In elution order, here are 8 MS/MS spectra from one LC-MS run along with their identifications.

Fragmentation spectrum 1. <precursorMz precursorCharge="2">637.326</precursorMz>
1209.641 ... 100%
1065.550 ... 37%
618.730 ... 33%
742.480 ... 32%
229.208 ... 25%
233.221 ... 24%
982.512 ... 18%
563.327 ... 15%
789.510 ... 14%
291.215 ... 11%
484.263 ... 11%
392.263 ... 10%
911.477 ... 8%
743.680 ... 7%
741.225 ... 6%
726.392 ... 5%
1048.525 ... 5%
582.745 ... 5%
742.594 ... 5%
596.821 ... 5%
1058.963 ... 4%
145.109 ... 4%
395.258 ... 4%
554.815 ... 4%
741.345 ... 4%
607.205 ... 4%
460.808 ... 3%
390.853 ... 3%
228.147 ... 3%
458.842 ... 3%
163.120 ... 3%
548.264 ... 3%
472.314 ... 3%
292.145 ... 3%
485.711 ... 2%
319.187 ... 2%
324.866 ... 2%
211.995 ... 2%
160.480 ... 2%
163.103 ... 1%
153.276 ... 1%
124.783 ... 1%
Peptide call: [+144.1021]-M[+15.9949]AGQYGNTK[+144.1021] (99%)
Elemental formula: C48[13C]6H88N14[15N]2O17S
Bond coverage: 6 of 8
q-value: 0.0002
Protein: Large ribosomal subunit protein uL3 (rplC, Q5F5S7)
Order taken from the database: G3-Q4, G6-N7
Ions assigned: 145.109 [tag ion] | 291.215 [y1] | 292.145 [b1] | 392.263 [y2] | 484.263 [b4-CH4SO] | 548.264 [b4] | 563.327 [y4] | 726.392 [y5] | 911.477 [y7] | 982.512 [y8]

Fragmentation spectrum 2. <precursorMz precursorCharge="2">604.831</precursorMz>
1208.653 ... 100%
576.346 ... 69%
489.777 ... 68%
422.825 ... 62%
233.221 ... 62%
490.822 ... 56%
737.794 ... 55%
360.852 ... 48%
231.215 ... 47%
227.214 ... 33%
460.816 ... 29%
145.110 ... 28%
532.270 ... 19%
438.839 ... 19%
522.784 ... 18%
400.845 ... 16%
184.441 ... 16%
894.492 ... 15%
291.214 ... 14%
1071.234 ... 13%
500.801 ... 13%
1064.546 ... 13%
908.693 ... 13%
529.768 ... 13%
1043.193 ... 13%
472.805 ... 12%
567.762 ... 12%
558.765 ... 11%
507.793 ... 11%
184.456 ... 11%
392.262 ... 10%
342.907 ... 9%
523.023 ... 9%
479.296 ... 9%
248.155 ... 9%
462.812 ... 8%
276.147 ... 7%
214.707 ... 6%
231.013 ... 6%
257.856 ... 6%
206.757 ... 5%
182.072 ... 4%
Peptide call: [+144.1021]-MAGQTPSTK[+144.1021] (90%)
Elemental formula: C45[13C]6H89N13[15N]2O16S
Bond coverage: 6 of 8
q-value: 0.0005
Protein: Imidazoleglycerol-phosphate dehydratase (hisB, Q5F7D6)
Order taken from the database: A2-Q4
Ions assigned: 145.110 [tag ion] | 248.155 [a1] | 276.147 [b1] | 291.214 [y1] | 392.262 [y2] | 479.296 [y3] | 532.270 [b4] | 576.346 [y4] | 1208.653 [precursor]

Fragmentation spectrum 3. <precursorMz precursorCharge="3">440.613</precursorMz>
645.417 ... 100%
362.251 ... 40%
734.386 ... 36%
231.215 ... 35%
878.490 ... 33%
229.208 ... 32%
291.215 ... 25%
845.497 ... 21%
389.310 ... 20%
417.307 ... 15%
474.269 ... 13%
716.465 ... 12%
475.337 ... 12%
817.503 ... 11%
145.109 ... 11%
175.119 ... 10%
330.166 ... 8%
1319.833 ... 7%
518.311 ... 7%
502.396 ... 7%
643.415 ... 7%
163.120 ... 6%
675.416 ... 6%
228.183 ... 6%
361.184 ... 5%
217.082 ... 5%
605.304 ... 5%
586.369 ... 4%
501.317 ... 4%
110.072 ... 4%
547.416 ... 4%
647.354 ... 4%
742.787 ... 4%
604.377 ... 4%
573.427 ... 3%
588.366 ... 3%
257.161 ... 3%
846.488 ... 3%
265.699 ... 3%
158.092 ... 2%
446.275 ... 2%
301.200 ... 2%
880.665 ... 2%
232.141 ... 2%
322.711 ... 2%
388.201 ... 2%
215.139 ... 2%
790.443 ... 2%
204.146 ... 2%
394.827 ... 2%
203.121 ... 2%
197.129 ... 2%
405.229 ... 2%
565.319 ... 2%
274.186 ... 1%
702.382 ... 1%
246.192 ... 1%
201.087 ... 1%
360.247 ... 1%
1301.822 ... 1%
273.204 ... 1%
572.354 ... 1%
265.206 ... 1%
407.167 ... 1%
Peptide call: [+144.1021]-K[+144.1021]IDAEIAK[+144.1021] (99%)
Elemental formula: C51[13C]9H106N13[15N]3O16
Bond coverage: 7 of 7
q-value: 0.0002
Protein: Phage associated protein (E8M63_09510, A0A1D3H5G5)
Order taken from the database: none
Ions assigned: 145.109 [tag ion] | 201.087 [internal-AE] | 265.699 [b2²⁺] | 273.204 [y1-H2O] | 274.186 [y1-NH3] | 291.215 [y1] | 362.251 [y2] | 389.310 [a1] | 417.307 [b1] | 475.337 [y3] | 502.396 [a2] | 586.369 [y4-H2O] | 604.377 [y4] | 645.417 [b3] | 675.416 [y5] | 790.443 [y6] | 817.503 [a5] | 845.497 [b5] | 1319.833 [precursor]

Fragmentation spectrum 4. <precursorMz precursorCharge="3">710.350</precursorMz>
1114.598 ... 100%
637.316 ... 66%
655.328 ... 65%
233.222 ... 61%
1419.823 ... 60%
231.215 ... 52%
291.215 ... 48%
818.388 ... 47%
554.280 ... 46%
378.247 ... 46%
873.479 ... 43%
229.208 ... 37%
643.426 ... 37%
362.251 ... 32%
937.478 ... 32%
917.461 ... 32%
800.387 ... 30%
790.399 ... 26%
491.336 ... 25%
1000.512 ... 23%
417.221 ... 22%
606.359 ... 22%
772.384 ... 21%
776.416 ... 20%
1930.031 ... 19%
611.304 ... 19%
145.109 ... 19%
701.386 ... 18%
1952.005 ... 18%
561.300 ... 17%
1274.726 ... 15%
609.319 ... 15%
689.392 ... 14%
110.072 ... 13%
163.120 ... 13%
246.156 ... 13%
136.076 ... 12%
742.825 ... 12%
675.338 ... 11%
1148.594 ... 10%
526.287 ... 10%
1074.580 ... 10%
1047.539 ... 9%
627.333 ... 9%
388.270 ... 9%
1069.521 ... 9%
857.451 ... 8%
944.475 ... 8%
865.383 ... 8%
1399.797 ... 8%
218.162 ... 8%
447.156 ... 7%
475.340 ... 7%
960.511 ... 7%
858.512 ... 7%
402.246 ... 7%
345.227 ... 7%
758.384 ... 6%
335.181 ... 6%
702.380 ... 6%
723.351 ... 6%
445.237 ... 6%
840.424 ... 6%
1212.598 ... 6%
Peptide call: [+144.1021]-NSAHTYVTSSPSM[+15.9949]DISK[+144.1021] (99%)
Elemental formula: C84[13C]6H145N23[15N]2O32S
Bond coverage: 11 of 16
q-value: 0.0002
Protein: Threonine synthase (thrC, A0A378VY83)
Order taken from the database: N1-A3, T8-S10, S12-M13
Ions assigned: 110.072 [immonium H] | 136.076 [immonium Y] | 145.109 [tag ion] | 291.215 [y1] | 378.247 [y2] | 417.221 [b3] | 447.156 [internal-PSM[+15.9949]D] | 491.336 [y3] | 526.287 [a4] | 554.280 [b4] | 606.359 [y4] | 627.333 [a5] | 637.316 [b5-H2O] | 655.328 [b5] | 689.392 [y5-CH4SO] | 790.399 [a6] | 800.387 [b6-H2O] | 818.388 [b6] | 840.424 [y6] | 873.479 [y7-CH4SO] | 917.461 [b7] | 937.478 [y7] | 960.511 [y8-CH4SO] | 1047.539 [y9-CH4SO] | 1148.594 [y10-CH4SO] | 1212.598 [y10]
Further peaks fit a co-eluting peptide: [+144.1021]-TVTDNTPAIAK[+144.1021] (2+), giving 345.227 [b2] | 362.251 [y2] | 561.300 [b4] | 643.426 [y5] | 675.338 [b5] | 858.512 [y7] | 944.475 [b8]

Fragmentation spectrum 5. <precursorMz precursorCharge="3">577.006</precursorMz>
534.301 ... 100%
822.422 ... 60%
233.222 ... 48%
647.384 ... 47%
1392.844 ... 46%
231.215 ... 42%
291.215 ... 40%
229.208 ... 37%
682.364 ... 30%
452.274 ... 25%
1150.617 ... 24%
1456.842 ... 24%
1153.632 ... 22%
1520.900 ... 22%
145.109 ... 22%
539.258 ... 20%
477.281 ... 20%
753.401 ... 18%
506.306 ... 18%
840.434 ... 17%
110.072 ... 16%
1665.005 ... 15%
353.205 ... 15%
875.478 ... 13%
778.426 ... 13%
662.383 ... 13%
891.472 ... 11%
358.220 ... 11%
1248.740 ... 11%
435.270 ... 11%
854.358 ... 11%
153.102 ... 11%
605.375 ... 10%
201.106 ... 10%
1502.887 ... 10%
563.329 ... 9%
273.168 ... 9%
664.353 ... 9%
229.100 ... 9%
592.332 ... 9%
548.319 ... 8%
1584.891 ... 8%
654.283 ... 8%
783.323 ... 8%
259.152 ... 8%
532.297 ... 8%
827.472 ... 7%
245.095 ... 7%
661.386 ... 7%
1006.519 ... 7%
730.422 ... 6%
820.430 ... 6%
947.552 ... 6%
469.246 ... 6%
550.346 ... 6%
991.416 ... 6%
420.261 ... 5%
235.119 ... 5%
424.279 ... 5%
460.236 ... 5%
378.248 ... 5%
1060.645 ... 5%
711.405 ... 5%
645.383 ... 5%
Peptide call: [+144.1021]-QPARPM[+15.9949]VAIVAGSK[+144.1021] (90%)
Elemental formula: C70[13C]6H133N21[15N]2O20S
Bond coverage: 6 of 13
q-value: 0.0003
Protein: Phosphoglycerate kinase (pgk, Q5F5K5)
Order taken from the database: P2-I9
Ions assigned: 145.109 [tag ion] | 273.168 [b1] | 291.215 [y1] | 378.248 [y2] | 435.270 [y3] | 506.306 [y4] | 605.375 [y5] | 947.552 [b8-CH4SO] | 1060.645 [b9-CH4SO] | 1392.844 [y13-CH4SO] | 1456.842 [y13]

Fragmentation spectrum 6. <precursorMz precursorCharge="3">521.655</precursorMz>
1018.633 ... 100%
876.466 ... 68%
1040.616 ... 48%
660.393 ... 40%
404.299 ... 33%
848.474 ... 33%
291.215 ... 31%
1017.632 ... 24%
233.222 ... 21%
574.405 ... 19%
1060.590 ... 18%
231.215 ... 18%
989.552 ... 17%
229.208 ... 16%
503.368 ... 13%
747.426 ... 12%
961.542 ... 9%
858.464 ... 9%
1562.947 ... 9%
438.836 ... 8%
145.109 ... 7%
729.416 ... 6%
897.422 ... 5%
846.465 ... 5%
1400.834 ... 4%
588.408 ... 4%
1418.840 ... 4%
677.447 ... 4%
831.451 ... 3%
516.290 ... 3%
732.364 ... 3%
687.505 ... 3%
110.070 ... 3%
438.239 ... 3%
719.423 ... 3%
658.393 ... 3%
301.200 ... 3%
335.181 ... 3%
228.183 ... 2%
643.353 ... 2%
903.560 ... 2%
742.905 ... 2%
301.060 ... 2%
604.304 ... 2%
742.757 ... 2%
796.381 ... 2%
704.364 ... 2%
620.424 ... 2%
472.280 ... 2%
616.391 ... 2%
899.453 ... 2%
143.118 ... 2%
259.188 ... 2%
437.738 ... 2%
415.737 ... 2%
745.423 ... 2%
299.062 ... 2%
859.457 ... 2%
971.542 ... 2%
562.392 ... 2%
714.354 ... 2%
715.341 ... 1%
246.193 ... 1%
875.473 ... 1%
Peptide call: [+144.1021]-QK[+144.1021]DSEIAVLK[+144.1021] (99%)
Elemental formula: C61[13C]9H123N16[15N]3O20
Bond coverage: 7 of 9
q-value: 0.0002
Protein: DNA-binding protein (E8M63_04575, A0A1D3ENE8)
Order taken from the database: Q1-D3
Ions assigned: 145.109 [tag ion] | 291.215 [y1] | 404.299 [y2] | 503.368 [y3] | 574.405 [y4] | 604.304 [internal-K[+144.1021]DSE] | 660.393 [b3] | 729.416 [b4-H2O] | 747.426 [b4] | 848.474 [a5] | 858.464 [b5-H2O] | 876.466 [b5] | 903.560 [y7] | 971.542 [b6-H2O] | 989.552 [b6] | 1060.590 [b7] | 1562.947 [precursor]

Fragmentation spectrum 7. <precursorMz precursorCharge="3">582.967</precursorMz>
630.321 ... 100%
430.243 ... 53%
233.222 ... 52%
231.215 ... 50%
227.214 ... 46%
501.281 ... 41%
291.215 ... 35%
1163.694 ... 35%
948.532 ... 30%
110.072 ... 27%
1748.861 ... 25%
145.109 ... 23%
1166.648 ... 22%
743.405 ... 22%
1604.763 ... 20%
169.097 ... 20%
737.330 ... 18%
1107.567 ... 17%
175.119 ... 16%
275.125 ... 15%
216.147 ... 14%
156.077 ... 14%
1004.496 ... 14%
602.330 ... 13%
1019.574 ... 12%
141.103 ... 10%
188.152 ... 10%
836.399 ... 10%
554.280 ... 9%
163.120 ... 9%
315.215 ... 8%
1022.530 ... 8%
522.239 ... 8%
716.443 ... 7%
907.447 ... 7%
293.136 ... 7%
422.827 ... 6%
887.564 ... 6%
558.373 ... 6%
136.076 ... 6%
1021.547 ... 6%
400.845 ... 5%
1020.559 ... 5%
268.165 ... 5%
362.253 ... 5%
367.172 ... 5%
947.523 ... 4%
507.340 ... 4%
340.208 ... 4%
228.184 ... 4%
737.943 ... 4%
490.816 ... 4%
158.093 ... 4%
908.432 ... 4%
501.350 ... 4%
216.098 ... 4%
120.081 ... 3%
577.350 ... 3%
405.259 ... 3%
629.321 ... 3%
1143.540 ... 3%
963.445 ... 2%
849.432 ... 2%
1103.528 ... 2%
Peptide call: [+144.1021]-AVDAEIPAVSQTQHH (99%)
Elemental formula: C72[13C]3H119N22[15N]O25
Bond coverage: 12 of 14
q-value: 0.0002
Order taken from the database: S10-Q11, T12-Q13
Ions assigned: 110.072 [immonium H] | 145.109 [tag ion] | 156.077 [y1] | 188.152 [a1] | 216.147 [b1] | 268.165 [internal-PAV] | 275.125 [y2-H2O] | 293.136 [y2] | 315.215 [b2] | 367.172 [internal-TQH] | 430.243 [b3] | 501.281 [b4] | 522.239 [y4] | 602.330 [a5] | 630.321 [b5] | 737.330 [y6] | 743.405 [b6] | 836.399 [y7] | 907.447 [y8] | 1004.496 [y9]

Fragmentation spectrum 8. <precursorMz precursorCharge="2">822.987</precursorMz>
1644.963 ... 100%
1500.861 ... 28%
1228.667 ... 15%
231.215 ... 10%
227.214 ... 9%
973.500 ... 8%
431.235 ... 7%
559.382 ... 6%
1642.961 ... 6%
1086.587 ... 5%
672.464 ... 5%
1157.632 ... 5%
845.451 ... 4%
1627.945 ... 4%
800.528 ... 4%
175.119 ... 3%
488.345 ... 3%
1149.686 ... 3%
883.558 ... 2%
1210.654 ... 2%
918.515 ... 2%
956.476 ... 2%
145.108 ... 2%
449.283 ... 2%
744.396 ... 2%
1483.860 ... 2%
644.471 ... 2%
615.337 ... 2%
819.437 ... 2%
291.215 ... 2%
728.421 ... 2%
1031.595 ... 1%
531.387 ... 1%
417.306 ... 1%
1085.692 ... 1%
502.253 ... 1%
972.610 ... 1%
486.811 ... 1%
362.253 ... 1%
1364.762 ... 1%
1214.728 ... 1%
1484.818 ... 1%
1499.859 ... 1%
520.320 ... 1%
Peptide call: [+144.1021]-K[+144.1021]AAIQTALEGQAR (99%)
Elemental formula: C65[13C]6H125N21[15N]2O21
Bond coverage: 10 of 12
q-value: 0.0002
Protein: Glycine--tRNA ligase beta subunit (glyS, Q5F4Y7)
Order taken from the database: G10-A12
Ions assigned: 145.108 [tag ion] | 175.119 [y1] | 417.306 [b1] | 431.235 [y4] | 486.811 [b7²⁺] | 488.345 [b2] | 531.387 [a3] | 559.382 [b3] | 644.471 [a4] | 672.464 [b4] | 744.396 [y7] | 800.528 [b5] | 845.451 [y8] | 883.558 [b6-H2O] | 956.476 [y9-NH3] | 972.610 [b7] | 973.500 [y9] | 1085.692 [b8] | 1086.587 [y10] | 1157.632 [y11] | 1210.654 [y12-H2O] | 1214.728 [b9] | 1228.667 [y12] | 1644.963 [precursor]
Further peaks fit a co-eluting peptide: [+144.1021]-HGYLLVNNAASAK[+144.1021] (2+), giving 291.215 [y1] | 362.253 [y2] | 449.283 [y3] | 502.253 [b3] | 520.320 [y4] | 615.337 [b4] | 728.421 [b5] | 918.515 [y8] | 1031.595 [y9] | 1364.762 [y12]

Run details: In terms of species, the sample is from Neisseria gonorrhoeae. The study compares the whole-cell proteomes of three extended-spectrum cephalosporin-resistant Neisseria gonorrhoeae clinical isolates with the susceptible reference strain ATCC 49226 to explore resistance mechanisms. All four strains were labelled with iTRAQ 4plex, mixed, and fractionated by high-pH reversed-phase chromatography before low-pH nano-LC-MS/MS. Cells grown 20 h on GC agar, lysed in urea/SDS with sonication, reduced, alkylated, acetone-precipitated, trypsin-digested, iTRAQ 4plex labelled and pooled; high-pH RP fractionation into 12 fractions; nano-LC C18 on Q Exactive. Experimental condition: material: cells; medium: GC agar; time: 20 h growth; extract: whole-cell lysate, tryptic peptides; itraq channels: reference strain ATCC 49226 (114) and three cephalosporin-resistant clinical isolates (115, 116, 117). Protease: trypsin. What were the spectra measured on? Q Exactive.